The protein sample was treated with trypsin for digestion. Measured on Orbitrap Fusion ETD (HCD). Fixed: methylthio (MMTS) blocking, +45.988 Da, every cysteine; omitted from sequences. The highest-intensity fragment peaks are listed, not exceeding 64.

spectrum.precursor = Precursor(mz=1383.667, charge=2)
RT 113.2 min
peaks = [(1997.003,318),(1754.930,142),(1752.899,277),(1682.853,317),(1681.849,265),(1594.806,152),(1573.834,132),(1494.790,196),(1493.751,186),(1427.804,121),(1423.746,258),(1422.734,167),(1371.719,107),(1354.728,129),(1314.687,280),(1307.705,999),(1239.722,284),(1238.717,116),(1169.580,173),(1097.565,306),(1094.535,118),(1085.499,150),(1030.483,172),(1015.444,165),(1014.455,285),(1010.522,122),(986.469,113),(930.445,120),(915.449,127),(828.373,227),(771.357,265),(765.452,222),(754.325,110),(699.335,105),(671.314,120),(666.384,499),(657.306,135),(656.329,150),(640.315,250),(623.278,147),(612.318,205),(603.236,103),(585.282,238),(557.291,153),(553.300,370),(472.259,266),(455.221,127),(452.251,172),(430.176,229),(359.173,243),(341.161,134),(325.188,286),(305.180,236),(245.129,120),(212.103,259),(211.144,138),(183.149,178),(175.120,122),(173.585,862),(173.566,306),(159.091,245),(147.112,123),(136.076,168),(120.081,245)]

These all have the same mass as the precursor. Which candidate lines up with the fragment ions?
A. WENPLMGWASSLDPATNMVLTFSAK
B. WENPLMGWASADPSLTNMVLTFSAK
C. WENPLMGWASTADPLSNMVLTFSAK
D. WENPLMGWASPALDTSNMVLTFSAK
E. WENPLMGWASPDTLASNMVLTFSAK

Option C. Counting the matched b and y ions gives 16 for A, 16 for B, 20 for C, 17 for D and 17 for E.

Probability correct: 99%
Ion assignments: y1 +K (147.11) | y3 +SA (305.18) | y4 +F (452.25) | y5 +T (553.30) | y6 +L (666.38) | y7 +V (765.45) | y9 +NM (1010.52) | y10 +S (1097.57) | y12 +PL (1307.71) | y13 +D (1422.73) | y14 +A (1493.75) | y15 +T (1594.81) | y16 +S (1681.85) | y17 +A (1752.90) | b3 +WEN (430.18) | b5 +PL (640.32) | b6 +M (771.36) | b7 +G (828.37) | b8 +W (1014.46) | b9 +A (1085.50) | b5-NH3 (623.28) | b6-NH3 (754.33) | a5 (612.32) | PL-CO internal (183.15) | PL internal (211.14) | NP internal (212.10) | NPL internal (325.19) | PLMGW internal (585.28) | imm. F (120.08) | imm. W (159.09) | y13 iso1 (1423.75) | y16 iso1 (1682.85)